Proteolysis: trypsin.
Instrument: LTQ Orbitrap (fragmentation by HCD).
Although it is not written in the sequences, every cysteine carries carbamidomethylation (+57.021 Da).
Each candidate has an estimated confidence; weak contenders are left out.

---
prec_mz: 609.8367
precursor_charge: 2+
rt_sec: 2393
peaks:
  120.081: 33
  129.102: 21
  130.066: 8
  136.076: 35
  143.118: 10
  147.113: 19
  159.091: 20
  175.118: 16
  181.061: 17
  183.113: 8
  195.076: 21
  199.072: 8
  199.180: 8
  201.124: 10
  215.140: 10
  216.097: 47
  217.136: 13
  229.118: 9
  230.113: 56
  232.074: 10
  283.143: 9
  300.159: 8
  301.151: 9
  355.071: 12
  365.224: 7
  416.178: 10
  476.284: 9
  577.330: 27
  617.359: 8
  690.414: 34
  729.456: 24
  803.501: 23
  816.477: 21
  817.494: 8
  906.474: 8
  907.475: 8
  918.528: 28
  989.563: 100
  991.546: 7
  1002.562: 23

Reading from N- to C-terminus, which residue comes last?
That is arginine (R).

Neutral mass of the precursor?
The m/z less the proton mass (1.00728), all multiplied by 2, is 1217.659 Da.

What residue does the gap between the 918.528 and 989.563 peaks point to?
Subtraction gives 71.035, which matches the residue mass of alanine (A) (71.037).

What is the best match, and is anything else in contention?
1) TQADILTLTSR	99%

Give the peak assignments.
175.118  y1 +R
476.284  y4 +LTS
577.330  y5 +T
690.414  y6 +L
803.501  y7 +I
918.528  y8 +D
989.563  y9 +A
230.113  b2 +TQ
301.151  b3 +A
416.178  b4 +D
283.143  b3-H2O
201.124  int DI-CO
215.140  int LT
229.118  int DI